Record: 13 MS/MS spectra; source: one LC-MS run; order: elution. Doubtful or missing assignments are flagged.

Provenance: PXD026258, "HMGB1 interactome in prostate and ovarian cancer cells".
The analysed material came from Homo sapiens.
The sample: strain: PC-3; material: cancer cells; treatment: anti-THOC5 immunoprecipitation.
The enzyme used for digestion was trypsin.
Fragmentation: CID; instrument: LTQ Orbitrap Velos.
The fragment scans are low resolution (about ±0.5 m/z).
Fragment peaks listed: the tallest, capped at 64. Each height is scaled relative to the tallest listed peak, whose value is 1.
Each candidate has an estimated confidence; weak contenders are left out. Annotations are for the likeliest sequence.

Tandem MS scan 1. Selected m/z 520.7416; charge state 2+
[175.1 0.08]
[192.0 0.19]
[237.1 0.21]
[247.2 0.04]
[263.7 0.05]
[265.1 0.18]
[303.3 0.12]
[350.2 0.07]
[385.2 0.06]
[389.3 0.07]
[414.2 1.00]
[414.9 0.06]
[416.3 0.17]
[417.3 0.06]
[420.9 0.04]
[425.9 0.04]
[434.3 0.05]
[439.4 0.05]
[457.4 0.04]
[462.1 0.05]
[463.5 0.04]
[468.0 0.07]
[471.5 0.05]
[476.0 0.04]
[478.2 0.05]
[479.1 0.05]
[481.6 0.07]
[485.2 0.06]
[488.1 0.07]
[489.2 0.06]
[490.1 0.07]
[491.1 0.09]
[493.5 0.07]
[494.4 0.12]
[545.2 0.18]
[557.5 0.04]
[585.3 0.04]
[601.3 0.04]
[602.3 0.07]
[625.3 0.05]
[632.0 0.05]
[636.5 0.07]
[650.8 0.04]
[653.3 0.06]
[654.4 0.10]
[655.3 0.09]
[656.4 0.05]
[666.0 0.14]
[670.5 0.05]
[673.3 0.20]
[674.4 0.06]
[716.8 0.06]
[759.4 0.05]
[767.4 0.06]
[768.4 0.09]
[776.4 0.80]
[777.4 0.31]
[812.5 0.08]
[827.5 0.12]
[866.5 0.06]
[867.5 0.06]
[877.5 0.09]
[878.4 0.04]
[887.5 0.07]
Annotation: 175.1 is y1+ +R, 303.3 is y2+ +Q, 416.3 is y3+ +L, 545.2 is y4+ +E, 673.3 is y5+ +Q, 776.4 is y6+ +C, 877.5 is y7+ +T, 265.1 is b2+ +YT, 625.3 is b5+ +CQE, 866.5 is b7+ +LQ, 759.4 is y6-NH3+, 247.2 is b2-H2O+, 350.2 is b3-H2O+, 478.2 is b4-H2O+, 237.1 is a2+, 417.3 is y3+ isotope, 674.4 is y5+ isotope, 777.4 is y6+ isotope, 878.4 is y7+ isotope
Plausible peptides:
- YTCQELQR (fairly high)
Protein match: THO complex subunit 5 (THOC5, Q13769)

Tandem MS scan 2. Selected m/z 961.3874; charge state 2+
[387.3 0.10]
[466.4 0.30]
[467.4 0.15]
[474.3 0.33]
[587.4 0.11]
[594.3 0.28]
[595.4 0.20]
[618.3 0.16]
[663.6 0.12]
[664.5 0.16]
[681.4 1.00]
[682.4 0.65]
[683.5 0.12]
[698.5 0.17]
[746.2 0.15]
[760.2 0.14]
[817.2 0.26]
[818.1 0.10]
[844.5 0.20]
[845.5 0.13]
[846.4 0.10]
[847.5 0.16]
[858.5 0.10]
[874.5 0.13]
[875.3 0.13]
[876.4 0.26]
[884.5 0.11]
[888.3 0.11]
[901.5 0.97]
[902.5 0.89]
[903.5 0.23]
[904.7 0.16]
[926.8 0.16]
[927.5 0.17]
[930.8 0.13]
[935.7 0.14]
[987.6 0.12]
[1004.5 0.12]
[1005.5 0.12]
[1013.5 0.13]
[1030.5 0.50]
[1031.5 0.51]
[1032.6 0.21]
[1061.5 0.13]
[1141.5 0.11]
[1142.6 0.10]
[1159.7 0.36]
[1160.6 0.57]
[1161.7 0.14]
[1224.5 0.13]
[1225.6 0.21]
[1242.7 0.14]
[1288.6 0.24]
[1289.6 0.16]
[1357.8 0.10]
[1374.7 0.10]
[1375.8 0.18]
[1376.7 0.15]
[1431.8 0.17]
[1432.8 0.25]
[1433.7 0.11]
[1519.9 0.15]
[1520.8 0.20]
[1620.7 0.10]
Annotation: 466.4 is y3+ +YQR, 594.3 is y4+ +Q, 681.4 is y5+ +S, 844.5 is y6+ +Y, 901.5 is y7+ +G, 1030.5 is y8+ +E, 1159.7 is y9+ +E, 1374.7 is y11+ +SQ, 760.2 is y13++ +SG, 817.2 is y14++ +N, 884.5 is y7-NH3+, 1013.5 is y8-NH3+, 1141.5 is y9-H2O+, 474.3 is b4-NH3+, 618.3 is b6-NH3+, 875.3 is b8-NH3+, 1004.5 is b9-NH3+, 1061.5 is b10-NH3+, 1224.5 is b11-NH3+, 845.5 is y6+ isotope
Plausible peptides:
- WCNSGSQEEGYSQYQR (fairly high)
Protein match: THO complex subunit 7 (THOC7, Q6I9Y2)

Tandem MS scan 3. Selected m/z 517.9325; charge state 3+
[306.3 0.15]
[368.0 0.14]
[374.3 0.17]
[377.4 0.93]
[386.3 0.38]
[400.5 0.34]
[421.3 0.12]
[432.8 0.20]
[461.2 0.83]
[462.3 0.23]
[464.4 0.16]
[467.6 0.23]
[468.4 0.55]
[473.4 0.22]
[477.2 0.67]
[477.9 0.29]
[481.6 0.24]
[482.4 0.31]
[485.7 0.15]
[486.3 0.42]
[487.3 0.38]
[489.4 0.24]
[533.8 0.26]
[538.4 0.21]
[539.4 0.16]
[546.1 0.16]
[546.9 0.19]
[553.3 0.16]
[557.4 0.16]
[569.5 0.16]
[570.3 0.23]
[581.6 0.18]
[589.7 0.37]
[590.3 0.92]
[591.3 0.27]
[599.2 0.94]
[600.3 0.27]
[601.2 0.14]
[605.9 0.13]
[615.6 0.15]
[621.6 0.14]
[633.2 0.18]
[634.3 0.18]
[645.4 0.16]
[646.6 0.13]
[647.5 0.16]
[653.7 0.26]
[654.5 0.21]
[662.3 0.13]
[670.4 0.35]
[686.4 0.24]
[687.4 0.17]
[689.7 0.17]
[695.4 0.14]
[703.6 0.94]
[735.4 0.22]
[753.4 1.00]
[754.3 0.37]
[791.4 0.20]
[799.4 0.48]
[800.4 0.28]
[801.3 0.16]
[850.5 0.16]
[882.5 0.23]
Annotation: 374.3 is y3+ +QVK, 461.2 is y4+ +S, 590.3 is y5+ +E, 753.4 is y6+ +Y, 377.4 is y6++, 882.5 is y7+ +E, 477.2 is y8++ +A, 533.8 is y9++ +I, 486.3 is b4+, 599.2 is b5+ +I, 670.4 is b6+ +A, 799.4 is b7+ +E, 400.5 is b7++, 703.6 is b12++, 462.3 is y4+ isotope, 591.3 is y5+ isotope, 600.3 is b5+ isotope, 754.3 is y6+ isotope, 800.4 is b7+ isotope
Plausible peptides:
- DKEIIAEYESQVK (high)
Intensity explained: 52%
Backbone bonds with an ion: 8 of 12
Protein match: SLIT-ROBO Rho GTPase-activating protein 1 (SRGAP1, Q7Z6B7)

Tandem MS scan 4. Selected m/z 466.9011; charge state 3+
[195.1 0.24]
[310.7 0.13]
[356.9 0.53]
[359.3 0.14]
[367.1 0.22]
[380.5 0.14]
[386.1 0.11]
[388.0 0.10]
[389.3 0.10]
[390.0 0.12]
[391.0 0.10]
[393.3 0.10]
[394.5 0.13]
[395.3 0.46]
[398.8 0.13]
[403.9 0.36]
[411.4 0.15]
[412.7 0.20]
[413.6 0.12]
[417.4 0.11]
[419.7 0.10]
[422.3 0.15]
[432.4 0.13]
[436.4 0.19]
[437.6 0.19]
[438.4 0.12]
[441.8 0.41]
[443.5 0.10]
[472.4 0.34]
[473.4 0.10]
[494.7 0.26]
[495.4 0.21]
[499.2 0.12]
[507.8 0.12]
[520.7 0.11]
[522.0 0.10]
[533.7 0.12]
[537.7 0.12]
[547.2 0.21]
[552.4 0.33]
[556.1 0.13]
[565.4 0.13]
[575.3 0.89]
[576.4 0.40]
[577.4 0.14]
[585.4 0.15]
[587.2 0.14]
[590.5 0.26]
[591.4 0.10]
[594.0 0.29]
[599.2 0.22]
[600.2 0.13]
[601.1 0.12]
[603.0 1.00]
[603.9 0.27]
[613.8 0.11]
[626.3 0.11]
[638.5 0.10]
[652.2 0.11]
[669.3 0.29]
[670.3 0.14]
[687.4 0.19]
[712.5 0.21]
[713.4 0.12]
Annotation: 359.3 is y3+ +ALR, 472.4 is y4+ +L, 575.3 is y5+ +C, 712.5 is y6+ +H, 356.9 is y6++, 552.4 is y9++ +DYI, 603.0 is y10++ +T, 195.1 is b2+ +GH, 687.4 is b6+, 412.7 is b7++ +H, 520.7 is b9++ +CL, 403.9 is b7-H2O++, 473.4 is y4+ isotope, 576.4 is y5+ isotope, 713.4 is y6+ isotope
Plausible peptides:
- GHTDYIHCLALR (fairly high)
Protein match: THO complex subunit 6 (THOC6, Q86W42)

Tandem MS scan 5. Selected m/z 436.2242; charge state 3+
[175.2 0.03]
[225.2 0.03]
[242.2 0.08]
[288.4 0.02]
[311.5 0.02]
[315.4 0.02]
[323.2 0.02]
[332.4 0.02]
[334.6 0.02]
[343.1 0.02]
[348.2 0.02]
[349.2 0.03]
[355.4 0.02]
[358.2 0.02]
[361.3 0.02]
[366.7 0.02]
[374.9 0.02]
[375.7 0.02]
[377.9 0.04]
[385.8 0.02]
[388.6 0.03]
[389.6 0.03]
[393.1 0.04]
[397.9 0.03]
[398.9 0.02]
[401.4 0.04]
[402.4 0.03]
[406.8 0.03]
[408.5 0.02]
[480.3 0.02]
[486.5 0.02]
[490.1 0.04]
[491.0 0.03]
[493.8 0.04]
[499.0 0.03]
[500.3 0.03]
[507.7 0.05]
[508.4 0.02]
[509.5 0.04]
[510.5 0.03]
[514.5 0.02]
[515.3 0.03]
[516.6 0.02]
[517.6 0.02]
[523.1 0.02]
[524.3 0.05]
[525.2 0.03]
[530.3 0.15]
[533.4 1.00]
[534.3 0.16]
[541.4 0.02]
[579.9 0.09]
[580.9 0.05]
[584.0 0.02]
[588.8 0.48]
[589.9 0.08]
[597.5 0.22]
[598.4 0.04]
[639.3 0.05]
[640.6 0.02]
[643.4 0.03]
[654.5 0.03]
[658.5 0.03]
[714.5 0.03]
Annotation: 361.3 is y3+ +TLK, 639.3 is y5+ +FM, 533.4 is y9++, 597.5 is y10++ +Q, 242.2 is b2+ +IQ
Plausible peptides:
- IQSCVHFMTLK (fairly high)
Protein match: THO complex subunit 5 (THOC5, Q13769)

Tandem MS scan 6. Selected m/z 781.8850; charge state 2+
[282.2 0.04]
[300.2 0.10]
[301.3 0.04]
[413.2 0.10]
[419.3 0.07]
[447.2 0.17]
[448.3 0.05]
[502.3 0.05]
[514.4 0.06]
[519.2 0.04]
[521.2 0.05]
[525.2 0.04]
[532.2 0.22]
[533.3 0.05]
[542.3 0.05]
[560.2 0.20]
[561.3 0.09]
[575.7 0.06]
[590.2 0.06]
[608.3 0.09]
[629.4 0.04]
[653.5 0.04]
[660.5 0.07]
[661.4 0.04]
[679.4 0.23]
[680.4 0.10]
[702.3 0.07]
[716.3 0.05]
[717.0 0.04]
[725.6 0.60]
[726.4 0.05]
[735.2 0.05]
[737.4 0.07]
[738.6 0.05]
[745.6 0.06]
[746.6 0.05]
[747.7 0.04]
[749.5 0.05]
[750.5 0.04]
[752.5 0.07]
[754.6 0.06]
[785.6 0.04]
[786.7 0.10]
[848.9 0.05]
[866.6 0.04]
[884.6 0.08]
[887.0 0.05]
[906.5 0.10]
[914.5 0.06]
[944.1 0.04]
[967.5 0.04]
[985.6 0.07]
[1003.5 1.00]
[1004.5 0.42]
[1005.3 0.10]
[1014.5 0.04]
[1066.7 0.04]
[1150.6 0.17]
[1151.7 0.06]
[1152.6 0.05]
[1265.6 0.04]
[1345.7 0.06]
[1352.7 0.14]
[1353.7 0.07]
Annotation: 521.2 is y5+, 608.3 is y6+ +S, 679.4 is y7+ +A, 906.5 is y10+ +GAV, 1003.5 is y11+ +P, 502.3 is y11++, 1150.6 is y12+ +F, 1265.6 is y13+ +D, 1352.7 is y14+ +S, 725.6 is y15++ +P, 413.2 is b4+, 560.2 is b5+ +F, 884.6 is b9+, 1345.7 is b14+, 590.2 is y6-H2O+, 985.6 is y11-H2O+, 542.3 is b5-H2O+, 866.6 is b9-H2O+, 532.2 is a5+, 629.4 is a6+, 561.3 is b5+ isotope, 680.4 is y7+ isotope, 1004.5 is y11+ isotope, 1151.7 is y12+ isotope, 1353.7 is y14+ isotope
Plausible peptides:
- LPSDFPGAVASSTDKA (high)
Intensity explained: 65%
Backbone bonds with an ion: 10 of 15
Protein match: Helicase POLQ-like (HELQ, Q8TDG4)

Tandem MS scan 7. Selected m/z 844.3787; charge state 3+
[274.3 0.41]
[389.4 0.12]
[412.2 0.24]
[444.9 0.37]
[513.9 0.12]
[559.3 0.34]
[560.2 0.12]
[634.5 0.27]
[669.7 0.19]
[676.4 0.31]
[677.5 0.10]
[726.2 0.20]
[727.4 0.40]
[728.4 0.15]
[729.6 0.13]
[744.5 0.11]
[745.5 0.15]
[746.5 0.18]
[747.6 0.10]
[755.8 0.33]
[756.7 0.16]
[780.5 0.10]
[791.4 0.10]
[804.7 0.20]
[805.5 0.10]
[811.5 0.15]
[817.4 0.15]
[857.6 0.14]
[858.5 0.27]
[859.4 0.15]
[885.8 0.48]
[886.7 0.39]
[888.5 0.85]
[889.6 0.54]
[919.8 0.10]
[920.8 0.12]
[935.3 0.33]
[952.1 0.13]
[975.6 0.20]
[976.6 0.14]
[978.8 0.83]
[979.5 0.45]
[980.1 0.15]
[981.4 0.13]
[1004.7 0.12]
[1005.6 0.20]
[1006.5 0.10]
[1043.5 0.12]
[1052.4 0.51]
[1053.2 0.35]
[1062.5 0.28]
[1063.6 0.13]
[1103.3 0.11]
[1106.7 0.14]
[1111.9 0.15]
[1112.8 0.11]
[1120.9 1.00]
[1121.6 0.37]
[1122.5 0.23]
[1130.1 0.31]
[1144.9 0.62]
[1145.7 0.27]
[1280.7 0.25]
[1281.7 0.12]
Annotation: 274.3 is y2+ +VR, 389.4 is y3+ +D, 676.4 is y6+ +SAE, 791.4 is y7+ +D, 888.5 is y8+ +P, 444.9 is y8++, 975.6 is y9+ +S, 1062.5 is y10+ +S, 1280.7 is y12+ +CD, 755.8 is y14++ +TK, 885.8 is y16++ +LF, 935.3 is y17++ +V, 978.8 is y18++ +S, 1052.4 is y19++ +F, 1144.9 is y21++ +GQ, 746.5 is y14-H2O++, 412.2 is b4-NH3+, 559.3 is b5-NH3+, 745.5 is b7-NH3+, 857.6 is b8-H2O+, 858.5 is b8-NH3+, 1004.7 is b9-H2O+, 1005.6 is b9-NH3+, 744.5 is b7-H2O+ or y20+++, 560.2 is b5-NH3+ isotope, 677.5 is y6+ isotope, 859.4 is b8-NH3+ isotope, 889.6 is y8+ isotope, 976.6 is y9+ isotope, 1006.5 is b9-NH3+ isotope, 1063.6 is y10+ isotope, 1281.7 is y12+ isotope
Plausible peptides:
- QDGQFSVLFTKCDSSPDSAEDVR (fairly high)
Protein match: Alpha-2-HS-glycoprotein (AHSG, P12763)

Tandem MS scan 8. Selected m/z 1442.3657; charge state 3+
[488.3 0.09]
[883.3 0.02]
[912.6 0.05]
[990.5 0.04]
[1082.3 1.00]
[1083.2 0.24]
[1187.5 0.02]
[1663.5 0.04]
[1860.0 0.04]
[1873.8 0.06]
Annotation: 883.3 is b16++
Plausible peptides:
- M[+15.9949]QTSNQM[+15.9949]QTDSLSPSPNPVSPVPLNNPTSAPRYGTVIPNR (very low)

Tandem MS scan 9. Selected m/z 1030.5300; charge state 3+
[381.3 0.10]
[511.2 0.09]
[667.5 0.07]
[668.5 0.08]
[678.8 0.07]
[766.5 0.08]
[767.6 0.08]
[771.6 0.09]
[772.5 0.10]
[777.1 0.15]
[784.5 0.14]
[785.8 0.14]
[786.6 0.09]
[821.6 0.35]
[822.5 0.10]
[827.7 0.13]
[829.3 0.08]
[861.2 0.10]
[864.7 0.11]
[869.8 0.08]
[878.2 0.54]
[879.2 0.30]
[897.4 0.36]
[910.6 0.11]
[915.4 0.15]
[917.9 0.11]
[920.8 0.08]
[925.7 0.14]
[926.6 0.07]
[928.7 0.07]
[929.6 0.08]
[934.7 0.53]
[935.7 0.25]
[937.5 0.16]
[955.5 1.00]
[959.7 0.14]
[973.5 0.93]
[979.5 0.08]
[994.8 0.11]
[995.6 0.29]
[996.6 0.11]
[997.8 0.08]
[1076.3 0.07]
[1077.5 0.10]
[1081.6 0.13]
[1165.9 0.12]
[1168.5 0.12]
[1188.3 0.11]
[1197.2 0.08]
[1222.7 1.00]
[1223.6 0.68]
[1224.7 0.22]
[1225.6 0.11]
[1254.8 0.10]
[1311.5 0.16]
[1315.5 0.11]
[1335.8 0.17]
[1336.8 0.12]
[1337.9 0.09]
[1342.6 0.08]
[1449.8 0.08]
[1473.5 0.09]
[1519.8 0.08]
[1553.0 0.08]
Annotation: 1222.7 is y10+, 1335.8 is y11+ +L, 668.5 is y11++, 1519.8 is y13+ +SP, 667.5 is b6+, 785.8 is b15++, 878.2 is b17++ +SP, 934.7 is b18++ +L, 1553.0 is b15-H2O+, 777.1 is b15-H2O++, 925.7 is b18-H2O++ or y16++, 1223.6 is y10+ isotope
Plausible peptides:
- LPILETAFPAGEPHPSPLDSIMSNRFPR (fairly high)
Intensity explained: 31%
Backbone bonds with an ion: 4 of 27
Protein match: Zinc finger SWIM domain-containing protein 4 (ZSWIM4, Q9H7M6)

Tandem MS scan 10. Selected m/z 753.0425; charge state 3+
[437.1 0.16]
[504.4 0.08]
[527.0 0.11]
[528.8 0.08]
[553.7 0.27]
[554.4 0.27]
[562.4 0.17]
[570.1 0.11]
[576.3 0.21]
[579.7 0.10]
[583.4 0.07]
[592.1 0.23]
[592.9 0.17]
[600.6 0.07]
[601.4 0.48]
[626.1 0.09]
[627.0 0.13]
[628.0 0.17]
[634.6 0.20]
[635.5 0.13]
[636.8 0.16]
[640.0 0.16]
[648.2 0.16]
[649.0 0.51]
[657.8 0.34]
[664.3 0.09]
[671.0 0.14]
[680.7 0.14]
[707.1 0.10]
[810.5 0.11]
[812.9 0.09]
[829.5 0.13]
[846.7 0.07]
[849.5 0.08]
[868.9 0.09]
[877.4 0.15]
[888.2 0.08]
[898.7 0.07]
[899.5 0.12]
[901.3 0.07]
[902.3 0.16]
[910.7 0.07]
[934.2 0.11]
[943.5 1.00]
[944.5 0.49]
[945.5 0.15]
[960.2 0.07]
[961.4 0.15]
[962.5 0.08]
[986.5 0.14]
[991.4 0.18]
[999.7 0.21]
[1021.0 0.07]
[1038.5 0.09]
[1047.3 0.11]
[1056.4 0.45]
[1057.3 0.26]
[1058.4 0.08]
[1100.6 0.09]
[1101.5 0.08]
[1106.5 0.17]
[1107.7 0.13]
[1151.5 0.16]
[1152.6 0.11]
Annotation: 943.5 is y8+, 1056.4 is y9+ +I, 601.4 is b10++, 657.8 is b11++ +I, 649.0 is b11-H2O++, 944.5 is y8+ isotope, 1057.3 is y9+ isotope
Plausible peptides:
- EADGFYYRAQIKATPELER (medium)

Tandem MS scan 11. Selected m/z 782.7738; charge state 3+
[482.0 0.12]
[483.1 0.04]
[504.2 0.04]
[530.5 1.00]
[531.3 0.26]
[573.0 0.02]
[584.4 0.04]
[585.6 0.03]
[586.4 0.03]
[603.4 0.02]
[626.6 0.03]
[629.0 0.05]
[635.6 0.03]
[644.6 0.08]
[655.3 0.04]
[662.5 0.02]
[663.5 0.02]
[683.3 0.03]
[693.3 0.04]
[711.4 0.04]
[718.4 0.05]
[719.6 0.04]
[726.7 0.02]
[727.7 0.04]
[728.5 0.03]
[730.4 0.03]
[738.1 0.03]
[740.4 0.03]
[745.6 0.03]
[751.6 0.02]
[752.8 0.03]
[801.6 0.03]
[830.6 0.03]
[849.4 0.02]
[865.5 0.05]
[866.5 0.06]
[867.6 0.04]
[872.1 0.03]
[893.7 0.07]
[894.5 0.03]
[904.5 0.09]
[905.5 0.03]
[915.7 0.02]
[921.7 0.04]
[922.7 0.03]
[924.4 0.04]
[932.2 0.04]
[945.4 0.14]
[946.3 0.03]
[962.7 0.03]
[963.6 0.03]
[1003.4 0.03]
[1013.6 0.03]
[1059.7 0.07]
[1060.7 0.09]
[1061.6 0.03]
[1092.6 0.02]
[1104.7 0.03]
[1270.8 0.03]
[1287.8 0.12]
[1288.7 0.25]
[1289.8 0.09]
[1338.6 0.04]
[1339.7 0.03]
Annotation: 584.4 is y5+, 865.5 is y8+ +PLA, 962.7 is y9+ +P, 482.0 is y9++, 1059.7 is y10+ +P, 530.5 is y10++, 1287.8 is b14+, 644.6 is b14++
Plausible peptides:
- APGTSAPTPLPTPVPPPLAPAQLR (fairly high)
Intensity explained: 37%
Backbone bonds with an ion: 4 of 23
Protein match: Zinc finger and BTB domain-containing protein 45 (ZBTB45, Q96K62)

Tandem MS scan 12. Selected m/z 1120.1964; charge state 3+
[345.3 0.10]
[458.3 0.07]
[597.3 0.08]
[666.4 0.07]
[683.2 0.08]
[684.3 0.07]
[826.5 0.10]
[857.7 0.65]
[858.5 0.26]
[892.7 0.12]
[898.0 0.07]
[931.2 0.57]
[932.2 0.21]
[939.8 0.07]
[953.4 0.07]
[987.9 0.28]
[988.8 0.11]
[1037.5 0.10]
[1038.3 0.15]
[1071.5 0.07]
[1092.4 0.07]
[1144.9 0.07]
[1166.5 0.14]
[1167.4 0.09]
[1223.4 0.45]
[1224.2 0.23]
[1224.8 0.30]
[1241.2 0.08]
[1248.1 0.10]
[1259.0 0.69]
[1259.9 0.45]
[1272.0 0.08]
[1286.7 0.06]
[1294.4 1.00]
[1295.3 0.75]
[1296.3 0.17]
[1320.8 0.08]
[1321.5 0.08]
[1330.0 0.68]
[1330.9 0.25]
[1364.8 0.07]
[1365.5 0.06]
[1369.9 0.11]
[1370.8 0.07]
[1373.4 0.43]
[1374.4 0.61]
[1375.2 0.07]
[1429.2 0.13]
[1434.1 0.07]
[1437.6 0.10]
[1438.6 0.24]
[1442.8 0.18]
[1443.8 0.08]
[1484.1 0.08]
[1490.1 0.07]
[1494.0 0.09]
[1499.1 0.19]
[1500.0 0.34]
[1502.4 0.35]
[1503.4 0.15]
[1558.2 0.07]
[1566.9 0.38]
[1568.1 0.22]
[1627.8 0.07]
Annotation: 345.3 is y3+ +PTK, 458.3 is y4+ +I, 857.7 is y14++, 931.2 is y15++ +F, 1037.5 is y17++ +VL, 1166.5 is y19++ +EE, 1223.4 is y20++ +N, 1259.0 is y21++ +A, 1294.4 is y22++ +A, 1330.0 is y23++ +A, 1373.4 is y24++ +S, 1437.6 is y25++ +Q, 1286.7 is b12+, 1320.8 is y23-H2O++, 597.3 is b5-NH3+, 683.2 is b6-H2O+, 826.5 is b8-NH3+, 1627.8 is b15-H2O+, 987.9 is y16++ or b18-H2O++
Plausible peptides:
- QVEEQSAAANEEVLFPFCREPSYFEIPTK (fairly high)
Protein match: Centrosomal protein of 170 kDa (CEP170, Q5SW79)

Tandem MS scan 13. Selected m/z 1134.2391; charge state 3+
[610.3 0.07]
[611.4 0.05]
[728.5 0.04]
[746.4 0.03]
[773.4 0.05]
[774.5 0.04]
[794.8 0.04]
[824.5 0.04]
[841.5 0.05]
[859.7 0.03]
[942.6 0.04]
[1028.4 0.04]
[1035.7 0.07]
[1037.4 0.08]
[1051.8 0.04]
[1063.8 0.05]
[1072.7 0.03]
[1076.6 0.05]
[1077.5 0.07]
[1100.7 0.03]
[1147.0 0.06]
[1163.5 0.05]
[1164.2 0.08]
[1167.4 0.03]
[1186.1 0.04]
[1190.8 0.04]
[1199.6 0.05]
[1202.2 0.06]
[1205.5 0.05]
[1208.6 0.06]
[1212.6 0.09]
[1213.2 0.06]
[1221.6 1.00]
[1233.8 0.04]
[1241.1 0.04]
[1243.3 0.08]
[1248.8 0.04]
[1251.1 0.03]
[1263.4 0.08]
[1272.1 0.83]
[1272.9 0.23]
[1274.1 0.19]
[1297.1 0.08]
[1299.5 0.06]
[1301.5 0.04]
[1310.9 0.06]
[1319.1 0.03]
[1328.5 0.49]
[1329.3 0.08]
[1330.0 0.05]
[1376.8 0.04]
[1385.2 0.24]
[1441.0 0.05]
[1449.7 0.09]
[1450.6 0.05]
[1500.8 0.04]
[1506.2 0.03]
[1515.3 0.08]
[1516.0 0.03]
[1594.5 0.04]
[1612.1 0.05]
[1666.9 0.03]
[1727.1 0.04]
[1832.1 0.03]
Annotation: 610.3 is y6+, 773.4 is y7+ +Y, 1076.6 is y10+ +SCL, 1037.4 is y20++, 1072.7 is y21++ +A, 1272.1 is y25++, 1385.2 is y27++ +LI, 1449.7 is y28++ +E, 746.4 is b7+, 1500.8 is b15+, 1727.1 is b17+ +LL, 1263.4 is y25-NH3++, 841.5 is b8-H2O+, 1212.6 is y24-NH3++ or y24-H2O++, 1328.5 is y26++ or b13+
Plausible peptides:
- VTTAMELITPISAGDLLSPDSVLSCLYPGDHGK (fairly high)
Protein match: THO complex subunit 5 (THOC5, Q13769)